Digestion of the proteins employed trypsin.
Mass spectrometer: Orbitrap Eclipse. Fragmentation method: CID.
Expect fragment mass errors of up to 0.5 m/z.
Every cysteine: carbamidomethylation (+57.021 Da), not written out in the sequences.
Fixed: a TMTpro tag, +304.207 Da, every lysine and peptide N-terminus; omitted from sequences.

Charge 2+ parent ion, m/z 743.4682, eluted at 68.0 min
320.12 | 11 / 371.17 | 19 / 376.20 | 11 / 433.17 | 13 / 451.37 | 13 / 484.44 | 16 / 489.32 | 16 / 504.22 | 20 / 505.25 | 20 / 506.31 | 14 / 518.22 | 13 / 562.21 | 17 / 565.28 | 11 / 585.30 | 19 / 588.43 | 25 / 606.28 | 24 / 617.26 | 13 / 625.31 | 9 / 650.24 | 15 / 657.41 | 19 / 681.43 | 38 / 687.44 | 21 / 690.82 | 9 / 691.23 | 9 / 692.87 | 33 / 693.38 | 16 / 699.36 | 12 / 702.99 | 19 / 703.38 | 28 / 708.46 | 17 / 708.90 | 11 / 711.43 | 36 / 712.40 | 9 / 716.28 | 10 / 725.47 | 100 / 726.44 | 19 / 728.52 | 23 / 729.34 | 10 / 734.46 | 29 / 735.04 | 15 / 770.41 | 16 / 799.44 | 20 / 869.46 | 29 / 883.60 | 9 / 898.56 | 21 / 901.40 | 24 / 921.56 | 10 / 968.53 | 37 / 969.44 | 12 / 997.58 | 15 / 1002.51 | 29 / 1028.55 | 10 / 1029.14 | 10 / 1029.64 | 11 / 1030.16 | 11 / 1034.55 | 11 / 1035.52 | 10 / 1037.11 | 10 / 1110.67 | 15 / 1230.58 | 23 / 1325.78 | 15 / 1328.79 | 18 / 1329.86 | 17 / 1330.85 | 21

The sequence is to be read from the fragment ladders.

A neutral mass of 1484.922 Da follows from the precursor at m/z 743.4682 with charge 2+.

y series, C-terminal end first, starting from the mass of water plus a proton (19.018):
y1 451.37: +432.35 = K(+304.21)
y2 565.28: +113.91 = N
y3 728.52: +163.24 = Y
y4 799.44: +70.92 = A
y5 898.56: +99.12 = V
y6 997.58: +99.02 = V
y7 1110.67: +113.09 = L/I
From the final y ion to the whole peptide (MH+): 375.26 = A with the terminal +304.21

With a proton (1.007) as the starting point, the b ladder from the N-terminus reads:
b1 376.20: +375.19 = A with the terminal +304.21
b2 489.32: +113.12 = L/I
b3 588.43: +99.11 = V
b4 687.44: +99.01 = V
b6 921.56: +234.12 = a gap that fits A + Y, or F + S, or H + P, or M(+15.99) + S (order open)
Last b ion to MH+ minus water: 546.36 = a gap that fits K(+304.21) + N (order open)

It matches AIVVAYNK, which is 1484.921 Da by calculation. Caveat: nothing in these steps tells L from I.

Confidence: 99%
Peak identities:
376.20 → b1
451.37 → y1
489.32 → b2
565.28 → y2
588.43 → b3
687.44 → b4
711.43 → y3-NH3
712.40 → y3-NH3 isotope
728.52 → y3
729.34 → y3 isotope
734.46 → parent-H2O++
799.44 → y4
898.56 → y5
921.56 → b6
997.58 → y6
1110.67 → y7